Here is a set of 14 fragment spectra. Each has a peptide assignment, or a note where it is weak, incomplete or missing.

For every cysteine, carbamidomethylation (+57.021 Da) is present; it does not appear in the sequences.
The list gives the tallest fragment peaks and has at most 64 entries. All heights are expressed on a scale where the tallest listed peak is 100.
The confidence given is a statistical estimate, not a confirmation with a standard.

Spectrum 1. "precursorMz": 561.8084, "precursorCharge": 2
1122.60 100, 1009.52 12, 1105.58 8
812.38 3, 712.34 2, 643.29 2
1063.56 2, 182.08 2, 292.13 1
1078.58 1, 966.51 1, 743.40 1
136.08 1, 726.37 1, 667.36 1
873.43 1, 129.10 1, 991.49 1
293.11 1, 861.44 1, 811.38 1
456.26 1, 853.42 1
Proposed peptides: not identified

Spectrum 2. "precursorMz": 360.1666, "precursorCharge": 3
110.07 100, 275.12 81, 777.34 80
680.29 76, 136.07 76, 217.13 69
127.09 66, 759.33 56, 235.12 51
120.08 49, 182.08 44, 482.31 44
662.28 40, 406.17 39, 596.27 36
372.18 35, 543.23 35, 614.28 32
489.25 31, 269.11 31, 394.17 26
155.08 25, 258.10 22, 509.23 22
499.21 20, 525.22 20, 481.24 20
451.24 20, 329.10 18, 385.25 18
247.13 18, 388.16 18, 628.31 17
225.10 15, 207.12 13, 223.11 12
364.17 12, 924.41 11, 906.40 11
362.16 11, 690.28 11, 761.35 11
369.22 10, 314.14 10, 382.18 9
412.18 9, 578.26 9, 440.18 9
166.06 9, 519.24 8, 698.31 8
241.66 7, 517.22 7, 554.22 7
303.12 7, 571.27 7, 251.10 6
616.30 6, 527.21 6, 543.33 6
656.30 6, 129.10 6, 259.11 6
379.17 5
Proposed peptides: {"GPFPHHHSY": "99%"}
Modifications: none; Theoretical neutral mass: 1077.4781 Da; Error: -0.1 ppm; Bond coverage: 7 of 8; Order taken from the database: G1-P2
What each peak is:
182.08 y1
269.11 y2
406.17 y3
543.23 y4
680.29 y5
777.34 y6
924.41 y7
155.08 b2
251.10 y2-H2O
388.16 y3-H2O
525.22 y4-H2O
662.28 y5-H2O
759.33 y6-H2O
906.40 y7-H2O
127.09 a2
207.12 internal-PH-CO
225.10 internal-HS
235.12 internal-PH
247.13 internal-HH-CO
275.12 internal-HH
362.16 internal-HHS
372.18 internal-PHH
382.18 internal-FPH
412.18 internal-HHH
499.21 internal-HHHS
509.23 internal-PHHH
519.24 internal-FPHH
596.27 internal-PHHHS
616.30 internal-PFPHH
110.07 H immonium
120.08 F immonium
136.07 Y immonium

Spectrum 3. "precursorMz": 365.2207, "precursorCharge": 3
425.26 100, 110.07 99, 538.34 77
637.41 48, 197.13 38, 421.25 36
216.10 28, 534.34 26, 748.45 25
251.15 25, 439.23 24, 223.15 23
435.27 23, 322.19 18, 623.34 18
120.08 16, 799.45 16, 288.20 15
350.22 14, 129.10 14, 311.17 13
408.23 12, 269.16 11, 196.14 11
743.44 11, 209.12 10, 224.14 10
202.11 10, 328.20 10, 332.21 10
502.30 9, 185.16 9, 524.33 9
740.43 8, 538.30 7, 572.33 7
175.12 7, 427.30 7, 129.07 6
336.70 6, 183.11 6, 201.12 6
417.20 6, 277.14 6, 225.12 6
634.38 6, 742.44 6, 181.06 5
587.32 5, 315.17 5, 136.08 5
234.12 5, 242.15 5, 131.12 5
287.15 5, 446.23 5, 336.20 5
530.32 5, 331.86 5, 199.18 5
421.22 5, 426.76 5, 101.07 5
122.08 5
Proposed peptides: {"QLSQVLHRL": "99%"}
Modifications: none; Theoretical neutral mass: 1092.6404 Da; Error: -0.1 ppm; Bond coverage: 5 of 8; Order taken from the database: Q1-L2, S3-Q4, R8-L9
What each peak is:
288.20 y2
425.26 y3
538.34 y4
637.41 y5
426.76 y7 2+
242.15 b2
408.23 y3-NH3
748.45 y6-NH3
224.14 b2-H2O
225.12 b2-NH3
311.17 b3-H2O
439.23 b4-H2O
538.30 b5-H2O
101.07 a1
183.11 internal-LS-H2O
201.12 internal-LS
216.10 internal-SQ
223.15 internal-LH-CO
251.15 internal-LH
315.17 internal-SQV
350.22 internal-VLH
110.07 H immonium

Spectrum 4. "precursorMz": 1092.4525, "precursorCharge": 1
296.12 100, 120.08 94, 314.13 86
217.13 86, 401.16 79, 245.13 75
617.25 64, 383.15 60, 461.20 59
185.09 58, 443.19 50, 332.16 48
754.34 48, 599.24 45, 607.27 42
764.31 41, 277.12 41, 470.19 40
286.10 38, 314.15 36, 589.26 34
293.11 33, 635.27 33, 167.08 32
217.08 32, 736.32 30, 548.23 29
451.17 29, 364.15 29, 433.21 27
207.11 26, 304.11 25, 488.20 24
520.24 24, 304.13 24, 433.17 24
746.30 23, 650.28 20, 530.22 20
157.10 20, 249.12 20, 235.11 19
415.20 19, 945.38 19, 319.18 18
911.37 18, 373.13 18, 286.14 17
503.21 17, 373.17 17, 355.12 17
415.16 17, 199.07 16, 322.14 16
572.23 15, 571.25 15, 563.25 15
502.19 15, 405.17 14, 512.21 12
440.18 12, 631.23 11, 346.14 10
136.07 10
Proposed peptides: {"FPSESSFEY": "99%"}
Modifications: none; Theoretical neutral mass: 1091.4448 Da; Error: +0.4 ppm; Bond coverage: 7 of 8; Order taken from the database: F7-E8
What each peak is:
945.38 y8
245.13 b2
332.16 b3
461.20 b4
548.23 b5
635.27 b6
911.37 b8
293.11 y2-H2O
440.18 y3-H2O
443.19 b4-H2O
530.22 b5-H2O
617.25 b6-H2O
217.13 a2
433.21 a4
520.24 a5
607.27 a6
286.10 internal-SES-H2O
296.12 internal-PSE-H2O
304.11 internal-SES
304.13 internal-SSF-H2O
314.13 internal-PSE
322.14 internal-SSF
346.14 internal-SFE-H2O
364.15 internal-SFE
401.16 internal-PSES
488.20 internal-PSESS
120.08 F immonium
136.07 Y immonium

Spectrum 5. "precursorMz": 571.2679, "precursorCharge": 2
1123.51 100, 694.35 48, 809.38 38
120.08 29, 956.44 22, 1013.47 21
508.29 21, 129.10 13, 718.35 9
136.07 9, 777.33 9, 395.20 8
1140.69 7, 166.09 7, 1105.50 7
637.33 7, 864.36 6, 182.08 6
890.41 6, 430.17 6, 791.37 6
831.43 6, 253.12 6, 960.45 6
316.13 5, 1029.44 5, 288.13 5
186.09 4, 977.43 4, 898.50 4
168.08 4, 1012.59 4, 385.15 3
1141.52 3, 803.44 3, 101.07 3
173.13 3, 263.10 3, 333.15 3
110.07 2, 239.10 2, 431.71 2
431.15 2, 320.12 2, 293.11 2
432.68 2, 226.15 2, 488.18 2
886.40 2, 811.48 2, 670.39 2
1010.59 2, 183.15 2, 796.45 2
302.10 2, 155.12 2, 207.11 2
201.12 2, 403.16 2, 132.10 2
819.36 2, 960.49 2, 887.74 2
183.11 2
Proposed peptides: {"QGFDGELRGY": "99%"}
Modifications: none; Theoretical neutral mass: 1140.5200 Da; Error: +1.1 ppm; Bond coverage: 9 of 9; Order taken from the database: none
What each peak is:
182.08 y1
239.10 y2
395.20 y3
508.29 y4
637.33 y5
694.35 y6
809.38 y7
956.44 y8
1013.47 y9
186.09 b2
333.15 b3
960.45 b9
791.37 y7-H2O
168.08 b2-H2O
316.13 b3-NH3
430.17 b4-H2O
431.15 b4-NH3
488.18 b5-NH3
886.40 b8-NH3
101.07 a1
1141.52 precursor
263.10 internal-FD
302.10 internal-DGE
320.12 internal-GFD
120.08 F immonium
136.07 Y immonium

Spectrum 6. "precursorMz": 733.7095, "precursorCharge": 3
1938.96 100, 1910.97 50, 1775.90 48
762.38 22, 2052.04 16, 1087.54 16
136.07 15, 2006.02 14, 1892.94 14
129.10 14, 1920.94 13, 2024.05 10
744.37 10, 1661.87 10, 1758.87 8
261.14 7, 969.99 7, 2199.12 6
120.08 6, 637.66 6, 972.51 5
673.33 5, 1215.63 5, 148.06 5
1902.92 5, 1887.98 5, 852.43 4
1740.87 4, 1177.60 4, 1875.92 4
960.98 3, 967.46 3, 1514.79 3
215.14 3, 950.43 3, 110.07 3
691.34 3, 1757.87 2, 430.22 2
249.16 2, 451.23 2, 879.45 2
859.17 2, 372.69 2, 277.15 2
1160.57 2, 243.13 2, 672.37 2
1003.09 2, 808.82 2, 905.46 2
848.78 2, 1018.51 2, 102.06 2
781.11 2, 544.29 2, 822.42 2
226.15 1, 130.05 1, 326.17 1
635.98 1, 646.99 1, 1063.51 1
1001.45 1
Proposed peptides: {"ELYREAPIDKKGNFNYIE": "99%"}
Modifications: none; Theoretical neutral mass: 2198.1008 Da; Error: +2.7 ppm; Bond coverage: 13 of 17; Order taken from the database: E1-L2, Y3-E5, G12-N13
What each peak is:
148.06 y1
261.14 y2
243.13 b2
691.34 b5
762.38 b6
430.22 b7 2+
972.51 b8
1087.54 b9
1215.63 b10
672.37 b11 2+
1514.79 b13
1661.87 b14
1775.90 b15
1938.96 b16
969.99 b16 2+
2052.04 b17
130.05 y1-H2O
544.29 b4-H2O
673.33 b5-H2O
744.37 b6-H2O
372.69 b6-H2O 2+
822.42 b14-H2O 2+
1758.87 b15-NH3
879.45 b15-H2O 2+
960.98 b16-H2O 2+
102.06 a1
215.14 a2
1910.97 a16
2024.05 a17
249.16 internal-LY-CO
277.15 internal-LY
326.17 internal-PID
120.08 F immonium
136.07 Y immonium

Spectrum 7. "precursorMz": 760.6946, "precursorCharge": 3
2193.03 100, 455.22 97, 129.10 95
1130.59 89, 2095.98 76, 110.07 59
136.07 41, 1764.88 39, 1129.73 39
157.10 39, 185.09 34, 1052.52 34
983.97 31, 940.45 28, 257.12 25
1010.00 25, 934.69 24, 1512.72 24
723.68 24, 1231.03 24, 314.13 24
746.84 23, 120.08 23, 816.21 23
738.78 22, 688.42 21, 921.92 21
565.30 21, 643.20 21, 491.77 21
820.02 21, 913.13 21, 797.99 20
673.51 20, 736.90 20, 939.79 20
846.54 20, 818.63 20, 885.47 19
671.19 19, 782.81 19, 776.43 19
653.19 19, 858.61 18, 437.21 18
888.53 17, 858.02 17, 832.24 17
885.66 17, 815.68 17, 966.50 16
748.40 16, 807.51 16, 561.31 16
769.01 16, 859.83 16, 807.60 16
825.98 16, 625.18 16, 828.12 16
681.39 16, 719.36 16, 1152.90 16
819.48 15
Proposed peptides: {"SPESDSIQWFHNGNLIPTHT": "90%"}
Modifications: none; Theoretical neutral mass: 2279.0607 Da; Error: +0.6 ppm; Bond coverage: 9 of 19; Order taken from the database: S6-H11, N12-N14, P17-T18, H19-T20
What each peak is:
257.12 y2
455.22 y4
681.39 y6
966.50 y9
1764.88 y15
940.45 y16 2+
983.97 y17 2+
2095.98 y18
2193.03 y19
185.09 b2
314.13 b3
437.21 y4-H2O
157.10 a2
110.07 H immonium
120.08 F immonium

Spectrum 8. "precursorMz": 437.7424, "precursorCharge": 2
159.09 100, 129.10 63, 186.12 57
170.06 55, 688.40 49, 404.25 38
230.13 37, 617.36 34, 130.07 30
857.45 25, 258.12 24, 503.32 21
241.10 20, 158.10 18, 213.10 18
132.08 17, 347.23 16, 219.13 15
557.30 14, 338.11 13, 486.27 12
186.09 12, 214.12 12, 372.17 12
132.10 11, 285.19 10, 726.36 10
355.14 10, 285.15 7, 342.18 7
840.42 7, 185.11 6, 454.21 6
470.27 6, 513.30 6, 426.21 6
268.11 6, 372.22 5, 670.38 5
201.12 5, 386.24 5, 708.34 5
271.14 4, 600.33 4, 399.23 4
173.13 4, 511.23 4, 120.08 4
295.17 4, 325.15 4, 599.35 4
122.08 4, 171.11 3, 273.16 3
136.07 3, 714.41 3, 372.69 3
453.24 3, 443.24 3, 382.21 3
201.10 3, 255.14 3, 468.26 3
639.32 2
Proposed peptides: {"WANVGKSL": "99%"}
Modifications: none; Theoretical neutral mass: 873.4709 Da; Error: -0.7 ppm; Bond coverage: 7 of 7; Order taken from the database: none
What each peak is:
132.10 y1
219.13 y2
347.23 y3
404.25 y4
503.32 y5
617.36 y6
688.40 y7
258.12 b2
372.17 b3
201.12 y2-H2O
386.24 y4-H2O
599.35 y6-H2O
600.33 y6-NH3
670.38 y7-H2O
355.14 b3-NH3
454.21 b4-NH3
511.23 b5-NH3
639.32 b6-NH3
230.13 a2
186.09 internal-AN
186.12 internal-GK
214.12 internal-NV
255.14 internal-GKS-H2O
271.14 internal-NVG
273.16 internal-GKS
285.15 internal-ANV
285.19 internal-VGK
342.18 internal-ANVG
372.22 internal-VGKS
399.23 internal-NVGK
159.09 W immonium

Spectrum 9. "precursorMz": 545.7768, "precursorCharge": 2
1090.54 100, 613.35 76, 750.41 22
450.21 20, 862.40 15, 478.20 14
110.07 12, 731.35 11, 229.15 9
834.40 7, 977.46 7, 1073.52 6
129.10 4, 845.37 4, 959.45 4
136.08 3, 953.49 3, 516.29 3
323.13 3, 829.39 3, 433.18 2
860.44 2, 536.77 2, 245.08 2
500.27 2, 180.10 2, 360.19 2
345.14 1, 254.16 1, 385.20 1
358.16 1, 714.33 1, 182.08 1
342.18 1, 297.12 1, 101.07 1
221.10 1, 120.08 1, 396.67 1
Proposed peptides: {"(-17.03)-QTQHPRMPL": "99%"}
Modifications: cyclisation to pyroglutamate on the N-terminus; Theoretical neutral mass: 1089.5389 Da; Error: +0.1 ppm; Bond coverage: 6 of 8; Order taken from the database: Q1-Q3
What each peak is:
229.15 y2
360.19 y3
516.29 y4
613.35 y5
750.41 y6
478.20 b4
731.35 b6
862.40 b7
959.45 b8
323.13 b3-H2O
714.33 b6-NH3
845.37 b7-NH3
450.21 a4
834.40 a7
536.77 precursor-H2O 2+
1090.54 precursor
254.16 internal-PR
385.20 internal-PRM
101.07 Q immonium
110.07 H immonium

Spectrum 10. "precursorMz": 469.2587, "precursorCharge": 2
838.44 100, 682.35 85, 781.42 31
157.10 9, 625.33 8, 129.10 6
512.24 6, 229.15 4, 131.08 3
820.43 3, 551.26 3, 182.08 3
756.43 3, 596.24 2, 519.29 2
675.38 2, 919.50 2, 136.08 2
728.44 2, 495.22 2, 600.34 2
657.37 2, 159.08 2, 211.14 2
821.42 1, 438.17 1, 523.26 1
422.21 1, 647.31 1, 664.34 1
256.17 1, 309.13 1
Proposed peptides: {"VGVGIRSSY": "99%"}
Modifications: none; Theoretical neutral mass: 936.5029 Da; Error: -0.0 ppm; Bond coverage: 6 of 8; Order taken from the database: R6-S8
What each peak is:
182.08 y1
512.24 y4
625.33 y5
682.35 y6
781.42 y7
838.44 y8
157.10 b2
256.17 b3
756.43 b8
495.22 y4-NH3
664.34 y6-H2O
820.43 y8-H2O
821.42 y8-NH3
129.10 a2
728.44 a8
136.08 Y immonium

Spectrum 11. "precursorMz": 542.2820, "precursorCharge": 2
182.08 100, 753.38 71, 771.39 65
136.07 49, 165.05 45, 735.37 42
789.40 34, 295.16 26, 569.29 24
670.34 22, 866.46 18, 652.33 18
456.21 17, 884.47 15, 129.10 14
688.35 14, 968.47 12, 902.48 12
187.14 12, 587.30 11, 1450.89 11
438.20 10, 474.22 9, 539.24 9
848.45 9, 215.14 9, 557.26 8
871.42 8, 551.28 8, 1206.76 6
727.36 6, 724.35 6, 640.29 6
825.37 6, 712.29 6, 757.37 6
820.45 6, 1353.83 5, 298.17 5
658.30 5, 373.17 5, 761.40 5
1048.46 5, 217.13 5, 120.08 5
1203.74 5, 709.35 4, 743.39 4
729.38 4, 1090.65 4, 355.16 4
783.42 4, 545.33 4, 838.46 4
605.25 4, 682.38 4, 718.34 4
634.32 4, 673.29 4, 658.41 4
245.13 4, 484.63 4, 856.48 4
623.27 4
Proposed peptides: {"EDKTITTLY": "99%"}
Modifications: none; Theoretical neutral mass: 1082.5496 Da; Error: -0.1 ppm; Bond coverage: 6 of 8; Order taken from the database: E1-K3
What each peak is:
182.08 y1
295.16 y2
373.17 b3
474.22 b4
587.30 b5
688.35 b6
789.40 b7
902.48 b8
355.16 b3-H2O
456.21 b4-H2O
569.29 b5-H2O
670.34 b6-H2O
771.39 b7-H2O
884.47 b8-H2O
761.40 a7
187.14 internal-TI-CO
215.14 internal-TI
136.07 Y immonium

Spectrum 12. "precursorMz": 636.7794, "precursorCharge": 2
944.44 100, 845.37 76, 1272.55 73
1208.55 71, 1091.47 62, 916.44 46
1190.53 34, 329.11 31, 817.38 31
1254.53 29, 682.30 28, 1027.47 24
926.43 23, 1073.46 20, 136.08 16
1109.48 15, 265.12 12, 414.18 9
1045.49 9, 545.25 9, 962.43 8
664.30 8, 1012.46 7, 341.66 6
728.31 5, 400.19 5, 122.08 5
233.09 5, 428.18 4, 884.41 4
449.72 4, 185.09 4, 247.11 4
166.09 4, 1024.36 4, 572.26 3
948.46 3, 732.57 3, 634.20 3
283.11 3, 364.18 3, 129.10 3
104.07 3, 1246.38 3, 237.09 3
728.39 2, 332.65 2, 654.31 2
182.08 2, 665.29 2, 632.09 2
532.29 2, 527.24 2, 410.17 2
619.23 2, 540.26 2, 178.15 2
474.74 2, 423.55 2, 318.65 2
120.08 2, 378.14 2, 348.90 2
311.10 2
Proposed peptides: {"EMQRHYVM(+15.99)Y": "99%"}
Modifications: oxidation on M8; Theoretical neutral mass: 1271.5427 Da; Error: +1.2 ppm; Bond coverage: 8 of 8; Order taken from the database: none
What each peak is:
182.08 y1
329.11 y2
428.18 y3
728.31 y5
884.41 y6
1012.46 y7
572.26 y8 2+
545.25 b4
682.30 b5
341.66 b5 2+
845.37 b6
944.44 b7
1091.47 b8
265.12 y2-CH4SO
311.10 y2-H2O
364.18 y3-CH4SO
410.17 y3-H2O
948.46 y7-CH4SO
540.26 y8-CH4SO 2+
527.24 b4-H2O
664.30 b5-H2O
332.65 b5-H2O 2+
414.18 b6-H2O 2+
926.43 b7-H2O
1027.47 b8-CH4SO
1073.46 b8-H2O
233.09 a2
654.31 a5
817.38 a6
916.44 a7
1272.55 precursor
247.11 internal-VM(+15.99)
136.08 Y immonium

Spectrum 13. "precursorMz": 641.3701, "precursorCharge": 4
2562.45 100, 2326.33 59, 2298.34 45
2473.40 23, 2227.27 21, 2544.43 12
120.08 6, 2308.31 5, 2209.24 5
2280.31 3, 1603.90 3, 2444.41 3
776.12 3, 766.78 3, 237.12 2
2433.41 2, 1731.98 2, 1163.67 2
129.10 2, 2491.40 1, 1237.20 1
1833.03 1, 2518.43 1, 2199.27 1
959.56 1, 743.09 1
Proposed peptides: {"(+42.01)-SSKRTKTKTKKRPQRATSNVFA": "90%"}
Modifications: acetylation on the N-terminus; Theoretical neutral mass: 2561.4514 Da; Error: -0.0 ppm; Bond coverage: 7 of 21; Order taken from the database: S2-K6, T9-N19
What each peak is:
237.12 y2
1603.90 y14
1731.98 y15
1833.03 y16
2433.41 y21
959.56 b8
2227.27 b19
743.09 b19 3+
2326.33 b20
1163.67 b20 2+
776.12 b20 3+
2473.40 b21
1237.20 b21 2+
2209.24 b19-H2O
2308.31 b20-H2O
2199.27 a19
2298.34 a20
2562.45 precursor
120.08 F immonium

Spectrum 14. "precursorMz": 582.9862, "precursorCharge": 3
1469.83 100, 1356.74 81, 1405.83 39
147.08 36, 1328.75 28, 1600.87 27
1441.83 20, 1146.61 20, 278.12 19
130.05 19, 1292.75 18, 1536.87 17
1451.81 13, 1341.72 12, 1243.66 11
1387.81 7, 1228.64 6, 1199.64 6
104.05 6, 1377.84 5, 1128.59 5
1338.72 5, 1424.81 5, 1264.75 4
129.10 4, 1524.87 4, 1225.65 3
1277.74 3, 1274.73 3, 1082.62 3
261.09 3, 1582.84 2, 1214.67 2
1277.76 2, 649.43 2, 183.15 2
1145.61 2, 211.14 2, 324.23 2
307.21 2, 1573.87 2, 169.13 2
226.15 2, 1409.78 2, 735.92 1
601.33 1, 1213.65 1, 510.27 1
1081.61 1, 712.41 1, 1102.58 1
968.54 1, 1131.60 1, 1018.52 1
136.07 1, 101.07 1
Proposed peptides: {"KPVSKMRM(+15.99)ATPLLMQ": "50%", "KPVSKM(+15.99)RMATPLLMQ": "40%"}
Localization is not certain.
What each peak is (first sequence):
147.08 y1
278.12 y2
601.33 y5
226.15 b2
1146.61 b10
1243.66 b11
1356.74 b12
1469.83 b13
1600.87 b14
130.05 y1-NH3
261.09 y2-NH3
307.21 b3-H2O
1128.59 b10-H2O
1225.65 b11-H2O
1292.75 b12-CH4SO
1338.72 b12-H2O
1405.83 b13-CH4SO
1451.81 b13-H2O
1536.87 b14-CH4SO
1328.75 a12
1441.83 a13
183.15 internal-PL-CO
211.14 internal-PL
324.23 internal-PLL
101.07 Q immonium
104.05 M immonium

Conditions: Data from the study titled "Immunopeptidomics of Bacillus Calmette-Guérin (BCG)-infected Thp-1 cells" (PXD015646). Enzyme: none (no digestion step). Note that the instrument was Orbitrap Fusion Lumos.